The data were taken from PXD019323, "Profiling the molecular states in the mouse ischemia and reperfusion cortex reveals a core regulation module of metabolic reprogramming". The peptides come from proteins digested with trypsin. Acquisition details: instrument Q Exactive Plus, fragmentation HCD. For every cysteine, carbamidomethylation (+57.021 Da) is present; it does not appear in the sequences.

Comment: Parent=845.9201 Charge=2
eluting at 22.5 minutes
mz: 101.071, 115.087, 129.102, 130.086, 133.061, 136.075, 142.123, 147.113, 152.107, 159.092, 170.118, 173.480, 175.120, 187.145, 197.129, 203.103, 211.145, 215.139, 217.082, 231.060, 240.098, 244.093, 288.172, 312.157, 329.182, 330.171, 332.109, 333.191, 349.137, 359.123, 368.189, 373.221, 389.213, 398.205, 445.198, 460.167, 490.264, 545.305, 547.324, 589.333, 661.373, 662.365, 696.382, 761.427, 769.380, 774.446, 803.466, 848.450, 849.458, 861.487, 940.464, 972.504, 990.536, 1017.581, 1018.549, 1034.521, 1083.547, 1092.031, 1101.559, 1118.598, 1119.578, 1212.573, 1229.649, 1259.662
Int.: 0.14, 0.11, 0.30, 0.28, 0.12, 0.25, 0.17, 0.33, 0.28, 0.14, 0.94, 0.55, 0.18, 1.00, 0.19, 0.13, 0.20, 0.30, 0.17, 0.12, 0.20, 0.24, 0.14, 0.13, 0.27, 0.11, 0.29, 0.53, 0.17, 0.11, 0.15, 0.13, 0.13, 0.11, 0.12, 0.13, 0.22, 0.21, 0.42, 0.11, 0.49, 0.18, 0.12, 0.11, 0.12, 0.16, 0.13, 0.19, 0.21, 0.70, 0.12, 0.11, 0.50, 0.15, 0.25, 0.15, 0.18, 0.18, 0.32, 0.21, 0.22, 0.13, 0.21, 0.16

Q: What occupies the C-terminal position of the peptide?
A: K (lysine).

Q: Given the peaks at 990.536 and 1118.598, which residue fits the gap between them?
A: A difference of 128.062 is observed; it matches glutamine (Q), residue mass 128.059.

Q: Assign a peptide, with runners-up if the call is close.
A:
#1 ITDDQQESLNK(+86.04)WK (90%)

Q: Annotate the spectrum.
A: immonium Q at 101.071; y1-18 at 129.102; y1-17 at 130.086; y1 at 147.113; immonium W at 159.092; a2 at 187.145; b2-18 at 197.129; b2 at 215.139; b3-18 at 312.157; b3 at 330.171; int(TDD) at 332.109; y2 at 333.191; int(DDQ) at 359.123; b4 at 445.198; int(TDDQ) at 460.167; y3 at 547.324; y4 at 661.373; y5 at 774.446; y6 at 861.487; y7-18 at 972.504; y7 at 990.536; y8-17 at 1101.559; y8 at 1118.598

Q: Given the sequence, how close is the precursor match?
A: We calculate m/z 845.9178, so the error is +2.8 ppm.

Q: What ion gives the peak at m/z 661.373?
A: That's y4 at m/z 661.373, in other words the last 4 residues (NKWK), charge 1+.

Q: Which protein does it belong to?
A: Lupus La protein homolog (Ssb, P32067), residues 317 to 329.